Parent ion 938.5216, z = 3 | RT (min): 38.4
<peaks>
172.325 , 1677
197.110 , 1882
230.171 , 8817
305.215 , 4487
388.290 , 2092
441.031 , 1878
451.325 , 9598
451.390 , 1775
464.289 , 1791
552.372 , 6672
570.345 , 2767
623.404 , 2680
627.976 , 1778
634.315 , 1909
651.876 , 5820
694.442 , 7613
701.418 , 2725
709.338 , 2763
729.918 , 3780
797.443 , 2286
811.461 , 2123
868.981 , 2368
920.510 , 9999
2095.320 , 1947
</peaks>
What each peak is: 305.215 whole tag | 451.325 y(1) | 570.345 b(4)^2 | 651.876 b(5)^2 | 701.418 b(6)^2 | 729.918 b(7)^2 | 811.461 b(8)^2
Match: [TMTpro]-EK[TMTpro]LC[Carbamidomethyl]YVGYNIEQEQK[TMTpro]
Reliability: 0.90
Monoisotopic mass: 2812.5251 Da | Bond coverage: 6 of 14 | Stretches of unproven order: E1-C4, N9-Q14

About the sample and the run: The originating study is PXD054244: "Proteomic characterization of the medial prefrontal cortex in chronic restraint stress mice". Species sampled: Mus musculus. The digestion used trypsin. Mass spectrometer used: Orbitrap Fusion Lumos.